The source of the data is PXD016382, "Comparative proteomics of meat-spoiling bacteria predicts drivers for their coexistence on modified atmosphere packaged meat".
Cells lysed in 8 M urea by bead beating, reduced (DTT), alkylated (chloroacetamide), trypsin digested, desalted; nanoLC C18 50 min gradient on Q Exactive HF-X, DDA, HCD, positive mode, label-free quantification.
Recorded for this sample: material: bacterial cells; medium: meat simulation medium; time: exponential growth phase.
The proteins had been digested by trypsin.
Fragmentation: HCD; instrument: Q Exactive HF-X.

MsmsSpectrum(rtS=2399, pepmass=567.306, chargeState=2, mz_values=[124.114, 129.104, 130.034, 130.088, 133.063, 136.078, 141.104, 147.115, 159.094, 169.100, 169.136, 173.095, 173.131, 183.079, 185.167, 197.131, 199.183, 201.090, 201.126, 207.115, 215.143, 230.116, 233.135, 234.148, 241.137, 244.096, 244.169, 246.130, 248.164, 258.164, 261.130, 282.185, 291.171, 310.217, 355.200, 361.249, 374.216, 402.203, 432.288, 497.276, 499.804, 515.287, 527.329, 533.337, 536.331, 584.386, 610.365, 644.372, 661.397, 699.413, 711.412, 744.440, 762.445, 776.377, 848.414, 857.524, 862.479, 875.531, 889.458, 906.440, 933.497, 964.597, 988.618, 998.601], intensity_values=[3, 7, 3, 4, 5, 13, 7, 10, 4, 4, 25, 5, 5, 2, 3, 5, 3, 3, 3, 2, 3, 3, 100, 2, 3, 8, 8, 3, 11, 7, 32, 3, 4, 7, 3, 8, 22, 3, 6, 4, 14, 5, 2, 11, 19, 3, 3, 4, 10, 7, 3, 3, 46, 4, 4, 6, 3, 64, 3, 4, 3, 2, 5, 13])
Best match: EAAYDLVQPK (prob. 0.90)
Share of listed intensity explained: 11% | Precursor neutral mass: 1132.597 Da
Annotation:
imm. Y 136.078
y1 147.115
y2 244.169
y1-H2O 129.104
y6 699.413
a2 173.095
y1-NH3 130.088
b2 201.090
y5 584.386
y3-NH3 355.200
y7 862.479
b2-H2O 183.079